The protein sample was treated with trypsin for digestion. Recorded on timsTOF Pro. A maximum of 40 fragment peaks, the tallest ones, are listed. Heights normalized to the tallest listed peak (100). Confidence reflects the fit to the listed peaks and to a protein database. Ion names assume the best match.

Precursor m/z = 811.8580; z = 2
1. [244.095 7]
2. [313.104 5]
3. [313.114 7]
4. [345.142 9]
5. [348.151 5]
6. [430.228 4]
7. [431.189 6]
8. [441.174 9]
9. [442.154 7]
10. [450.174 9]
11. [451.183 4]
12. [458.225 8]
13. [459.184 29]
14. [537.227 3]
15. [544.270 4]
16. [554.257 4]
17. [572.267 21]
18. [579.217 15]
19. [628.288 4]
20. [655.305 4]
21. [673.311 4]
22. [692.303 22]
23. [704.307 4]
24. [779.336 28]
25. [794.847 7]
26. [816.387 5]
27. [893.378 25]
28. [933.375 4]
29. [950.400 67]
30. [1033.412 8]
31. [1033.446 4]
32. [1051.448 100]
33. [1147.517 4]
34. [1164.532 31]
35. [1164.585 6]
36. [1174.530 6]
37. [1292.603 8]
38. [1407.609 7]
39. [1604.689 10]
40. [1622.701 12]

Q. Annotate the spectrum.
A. 450.174 (y3+), 579.217 (y4+), 692.303 (y5+), 779.336 (y6+), 893.378 (y7+), 950.400 (y8+), 1051.448 (y9+), 1164.532 (y10+), 1407.609 (y12+), 704.307 (y12++), 459.184 (b4+), 572.267 (b5+), 673.311 (b6+), 933.375 (y8-NH3+), 1033.446 (y9-H2O+), 313.114 (b3-H2O+), 441.174 (b4-H2O+), 442.154 (b4-NH3+), 554.257 (b5-H2O+), 655.305 (b6-H2O+), 431.189 (a4+), 544.270 (a5+), 1622.701 (prec+), 244.095 (int(DQ)), 345.142 (int(TDQ)), 458.225 (int(TDQI))

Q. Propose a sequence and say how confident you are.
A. NTDQITGNSLEC[Carbamidomethyl]DR (confidence 0.99)

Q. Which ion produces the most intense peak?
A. The ion at m/z 1051.448 is y9+, corresponding to the last 9 residues (TGNSLECDR), charge 1+.

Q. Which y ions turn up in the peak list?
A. y3, y4, y5, y6, y7, y8, y9, y10 and y12.

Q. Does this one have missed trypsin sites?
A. No, none.

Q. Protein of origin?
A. TNFR-Cys domain-containing protein (A0A8C9XQQ9, Sander lucioperca), residues 22 to 35 (not unique: other genes encoding it, 2).